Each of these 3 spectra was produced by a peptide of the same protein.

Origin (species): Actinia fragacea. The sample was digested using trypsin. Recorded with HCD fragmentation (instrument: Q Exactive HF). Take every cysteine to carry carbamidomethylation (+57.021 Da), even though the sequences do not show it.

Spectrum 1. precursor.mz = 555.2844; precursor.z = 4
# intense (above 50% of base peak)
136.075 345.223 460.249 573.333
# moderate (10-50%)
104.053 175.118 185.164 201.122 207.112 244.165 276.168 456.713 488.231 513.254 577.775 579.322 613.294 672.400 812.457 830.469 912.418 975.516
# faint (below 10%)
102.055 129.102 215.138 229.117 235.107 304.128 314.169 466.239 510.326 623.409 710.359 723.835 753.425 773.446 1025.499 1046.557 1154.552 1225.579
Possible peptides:
1) KHEAIMSDLEAYGTVIDGLR - 0.99
Annotated peaks: imm(E) at 102.055, imm(M) at 104.053, imm(Y) at 136.075, y1 at 175.118, int TV at 201.122, int AY-CO at 207.112, int DL at 229.117, int AY at 235.107, int EAI at 314.169, y3 at 345.223, b8(2+) at 456.713, y4 at 460.249, b4 at 466.239, b9(2+) at 513.254, y5 at 573.333, b10(2+) at 577.775, b5 at 579.322, b11(2+) at 613.294, y6 at 672.400, b6 at 710.359, y7 at 773.446, y8-H2O at 812.457, y8 at 830.469, b8 at 912.418, y9-H2O at 975.516, b9 at 1025.499, y10-H2O at 1046.557, b10 at 1154.552, b11 at 1225.579

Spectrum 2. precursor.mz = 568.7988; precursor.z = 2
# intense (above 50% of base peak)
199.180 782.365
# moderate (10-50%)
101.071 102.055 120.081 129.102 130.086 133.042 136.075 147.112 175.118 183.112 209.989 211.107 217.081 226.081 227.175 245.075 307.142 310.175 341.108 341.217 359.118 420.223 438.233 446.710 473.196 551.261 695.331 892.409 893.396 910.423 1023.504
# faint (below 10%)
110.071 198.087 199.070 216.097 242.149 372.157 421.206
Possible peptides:
1) LLQSQEQYK - 0.99
Annotated peaks: imm(Q) at 101.071, imm(E) at 102.055, y1-H2O at 129.102, y1-NH3 at 130.086, imm(Y) at 136.075, y1 at 147.112, int QS-H2O at 198.087, a2 at 199.180, int QS at 216.097, b2 at 227.175, int LQ at 242.149, y2 at 310.175, y3-H2O at 420.223, y3-NH3 at 421.206, y3 at 438.233, y7-H2O(2+) at 446.710, int QSQE at 473.196, y5 at 695.331, y6 at 782.365, y7-H2O at 892.409, y7-NH3 at 893.396, y7 at 910.423, y8 at 1023.504

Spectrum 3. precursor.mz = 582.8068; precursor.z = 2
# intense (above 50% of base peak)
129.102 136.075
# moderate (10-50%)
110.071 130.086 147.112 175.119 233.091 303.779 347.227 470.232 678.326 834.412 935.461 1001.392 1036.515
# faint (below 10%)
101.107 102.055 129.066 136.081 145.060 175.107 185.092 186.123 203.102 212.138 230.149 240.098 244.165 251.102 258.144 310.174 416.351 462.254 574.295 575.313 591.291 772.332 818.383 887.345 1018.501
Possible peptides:
1) KTTGVSEDSLK - 0.99
Annotated peaks: a1 at 101.107, imm(E) at 102.055, y1-H2O at 129.102, y1-NH3 at 130.086, y1 at 147.112, b2-H2O at 212.138, b2 at 230.149, int TGV at 258.144, y3 at 347.227, y4 at 462.254, precursor-NH3(2+) at 574.295, y5 at 591.291, y6 at 678.326, b8 at 818.383, y8 at 834.412, y9 at 935.461, b10 at 1018.501, y10 at 1036.515

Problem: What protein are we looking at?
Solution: Spectrin alpha chain, non-erythrocytic 1-like (LOC116308157, A0A6P8J9G7, Actinia tenebrosa).